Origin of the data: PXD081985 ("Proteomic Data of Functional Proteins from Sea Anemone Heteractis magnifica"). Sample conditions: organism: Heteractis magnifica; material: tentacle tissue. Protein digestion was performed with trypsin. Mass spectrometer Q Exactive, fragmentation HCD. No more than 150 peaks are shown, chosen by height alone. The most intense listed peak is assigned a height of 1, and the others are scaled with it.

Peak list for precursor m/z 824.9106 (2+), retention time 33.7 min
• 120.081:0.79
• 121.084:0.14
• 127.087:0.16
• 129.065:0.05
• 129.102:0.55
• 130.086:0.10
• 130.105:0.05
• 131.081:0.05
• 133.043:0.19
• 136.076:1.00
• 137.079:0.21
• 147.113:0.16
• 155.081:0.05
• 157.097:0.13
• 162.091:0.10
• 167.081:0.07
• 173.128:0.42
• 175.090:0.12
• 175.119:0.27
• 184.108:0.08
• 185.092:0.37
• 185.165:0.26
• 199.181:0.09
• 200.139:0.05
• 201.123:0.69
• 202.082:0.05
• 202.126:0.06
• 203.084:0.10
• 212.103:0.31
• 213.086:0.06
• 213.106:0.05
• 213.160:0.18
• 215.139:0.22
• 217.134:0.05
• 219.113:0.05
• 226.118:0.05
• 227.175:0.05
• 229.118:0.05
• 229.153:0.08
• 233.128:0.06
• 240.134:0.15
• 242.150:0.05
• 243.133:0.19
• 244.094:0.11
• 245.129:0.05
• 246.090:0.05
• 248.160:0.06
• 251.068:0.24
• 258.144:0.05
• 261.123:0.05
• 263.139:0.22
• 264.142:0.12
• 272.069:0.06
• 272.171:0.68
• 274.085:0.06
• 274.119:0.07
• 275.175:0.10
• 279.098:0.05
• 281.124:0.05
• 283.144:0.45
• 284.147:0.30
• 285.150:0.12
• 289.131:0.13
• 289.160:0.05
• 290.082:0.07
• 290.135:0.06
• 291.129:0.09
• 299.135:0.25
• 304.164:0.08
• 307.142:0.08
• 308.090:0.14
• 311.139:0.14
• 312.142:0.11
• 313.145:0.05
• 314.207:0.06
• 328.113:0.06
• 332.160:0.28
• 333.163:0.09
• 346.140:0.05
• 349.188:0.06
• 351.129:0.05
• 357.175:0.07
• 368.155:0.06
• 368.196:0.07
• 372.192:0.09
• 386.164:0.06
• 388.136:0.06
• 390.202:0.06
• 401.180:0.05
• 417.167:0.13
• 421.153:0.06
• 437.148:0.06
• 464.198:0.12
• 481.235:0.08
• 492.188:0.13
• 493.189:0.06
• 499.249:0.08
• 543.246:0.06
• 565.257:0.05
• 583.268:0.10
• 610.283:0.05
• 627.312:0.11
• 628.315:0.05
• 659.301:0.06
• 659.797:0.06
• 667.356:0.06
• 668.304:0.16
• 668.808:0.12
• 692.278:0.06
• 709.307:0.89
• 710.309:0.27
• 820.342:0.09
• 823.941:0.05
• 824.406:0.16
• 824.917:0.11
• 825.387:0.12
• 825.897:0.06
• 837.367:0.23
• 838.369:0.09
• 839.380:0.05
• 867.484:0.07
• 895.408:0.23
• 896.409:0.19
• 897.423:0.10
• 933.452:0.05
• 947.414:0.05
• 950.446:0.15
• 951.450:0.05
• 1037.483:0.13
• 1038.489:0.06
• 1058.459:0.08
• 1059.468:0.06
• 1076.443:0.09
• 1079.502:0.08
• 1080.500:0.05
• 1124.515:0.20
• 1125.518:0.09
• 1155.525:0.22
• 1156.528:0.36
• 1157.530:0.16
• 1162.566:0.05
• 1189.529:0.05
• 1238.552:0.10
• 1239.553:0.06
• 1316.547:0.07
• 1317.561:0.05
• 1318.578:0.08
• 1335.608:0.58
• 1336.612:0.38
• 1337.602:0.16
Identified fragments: 175.12: y1, 289.16: y2, 709.31: y5, 837.37: y6, 950.45: y7, 1037.48: y8, 1124.52: y9, 1238.55: y10, 1335.61: y11, 668.30: y11^2, 201.12: b2, 314.21: b3, 692.28: y5-NH3, 820.34: y6-NH3, 1318.58: y11-NH3, 659.30: y11-H2O^2, 659.80: y11-NH3^2, 173.13: a2, 281.12: PNS-H2O internal, 299.14: PNS internal, 386.16: PNSS internal, 421.15: PYC[Carbamidomethyl] internal, 499.25: PNSSL internal, 627.31: PNSSLQ internal, 133.04: C(cam) immonium, 136.08: Y immonium, 137.08: Y immonium M+1, 202.13: b2 M+1, 628.32: PNSSLQ internal M+1, 668.81: y11^2 M+1, 710.31: y5 M+1, 838.37: y6 M+1, 839.38: y6 M+2, 951.45: y7 M+1, 1038.49: y8 M+1, 1125.52: y9 M+1, 1239.55: y10 M+1, 1336.61: y11 M+1
Best match: SLIPNSSLQPYC[Carbamidomethyl]NR, probability 0.99
Modifications: carbamidomethylation on C12 | Theoretical neutral mass: 1647.8039 Da | Precursor error: +1.7 ppm | Explained intensity: 36% | Cleavages seen: 10 of 13 | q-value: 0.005